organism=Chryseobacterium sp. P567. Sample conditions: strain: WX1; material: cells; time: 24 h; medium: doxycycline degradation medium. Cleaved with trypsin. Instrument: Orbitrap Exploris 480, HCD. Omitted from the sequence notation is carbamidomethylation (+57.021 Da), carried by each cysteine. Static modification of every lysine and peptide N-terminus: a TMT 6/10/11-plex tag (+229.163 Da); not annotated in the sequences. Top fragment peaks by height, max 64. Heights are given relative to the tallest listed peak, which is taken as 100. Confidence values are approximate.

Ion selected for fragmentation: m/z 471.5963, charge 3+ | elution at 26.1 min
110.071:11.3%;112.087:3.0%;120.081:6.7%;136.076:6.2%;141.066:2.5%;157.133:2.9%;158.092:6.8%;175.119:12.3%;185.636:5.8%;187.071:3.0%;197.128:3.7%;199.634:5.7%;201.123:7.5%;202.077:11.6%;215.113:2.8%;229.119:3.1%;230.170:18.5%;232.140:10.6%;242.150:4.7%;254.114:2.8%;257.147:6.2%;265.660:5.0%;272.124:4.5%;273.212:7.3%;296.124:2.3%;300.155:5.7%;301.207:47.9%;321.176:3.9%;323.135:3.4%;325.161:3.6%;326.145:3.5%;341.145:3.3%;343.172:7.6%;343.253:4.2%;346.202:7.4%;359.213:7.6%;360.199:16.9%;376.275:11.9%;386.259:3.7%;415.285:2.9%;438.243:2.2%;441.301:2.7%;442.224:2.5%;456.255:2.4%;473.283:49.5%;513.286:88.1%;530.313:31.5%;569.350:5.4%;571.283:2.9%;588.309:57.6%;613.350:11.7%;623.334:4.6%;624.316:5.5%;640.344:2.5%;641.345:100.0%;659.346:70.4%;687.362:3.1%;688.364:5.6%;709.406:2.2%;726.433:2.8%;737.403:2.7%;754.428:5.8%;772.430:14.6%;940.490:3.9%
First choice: APDQLADLQGR
Chance of being right: 99%
PTMs: only the fixed ones; Calculated monoisotopic mass: 1411.7622 Da; Precursor mass error: +3.4 ppm; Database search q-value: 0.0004; From protein: Elongation factor G (fusA, A0A411DPR5); Measured neutral mass: 1411.767 Da; Cleavage: one end was not made by the enzyme; Residues the ladder does not order: P2-D3
Fragment assignments:
641.345  b_4
513.286  b_3
659.346  y_6
588.309  y_5
473.283  y_4
301.207  b_1
230.170  whole tag
360.199  y_3
772.430  y_7
175.119  y_1
613.350  a_4
232.140  y_2
343.172  y_3-NH3
201.123  DL-CO internal
273.212  a_1
158.092  y_1-NH3
754.428  b_5
300.155  LAD internal
624.316  b_4-NH3
242.150  QL internal
623.334  b_4-H2O
940.490  b_7
341.145  PDQ internal
229.119  DL internal
112.087  immonium R-NH3
187.071  AD internal
571.283  y_5-NH3
726.433  a_5
215.113  y_2-NH3
737.403  b_5-NH3
456.255  y_4-NH3